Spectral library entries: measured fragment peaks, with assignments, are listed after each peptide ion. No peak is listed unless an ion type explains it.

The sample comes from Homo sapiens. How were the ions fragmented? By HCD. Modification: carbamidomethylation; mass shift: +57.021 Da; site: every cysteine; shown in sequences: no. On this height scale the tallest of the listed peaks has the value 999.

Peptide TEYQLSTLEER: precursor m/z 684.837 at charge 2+
101.071		129 imm. Q
102.055		117 imm. E
136.076		815 imm. Y
175.119		258 y1
203.103		684 a2
213.087		53 b2-H2O
231.098		927 b2
287.134		51 y2-NH3
292.129		492 internal-YQ
304.161		274 y2
394.160		129 b3
416.177		29 y3-NH3
433.202		126 y3
473.224		435 internal-TLEE
479.255		52 y8-H2O²⁺
522.220		90 b4
546.287		113 y4
647.338		206 y5
734.368		999 y6
847.451		799 y7
958.480		196 y8-NH3
975.510		360 y8
1138.573		402 y9
Conf.: high

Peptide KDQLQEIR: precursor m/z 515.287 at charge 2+
158.092		55 y1-NH3
175.119		498 y1
226.119		186 b2-H2O
227.103		69 b2-NH3
242.149		77 internal-QL
244.128		57 b2
258.107		41 internal-QE
271.175		52 y2-NH3
288.202		999 y2
417.246		185 y3
485.273		65 b4
528.282		55 y4-NH3
545.302		336 y4
658.388		319 y5
768.434		64 y6-H2O
769.416		98 y6-NH3
786.440		440 y6
901.474		878 y7
Conf.: high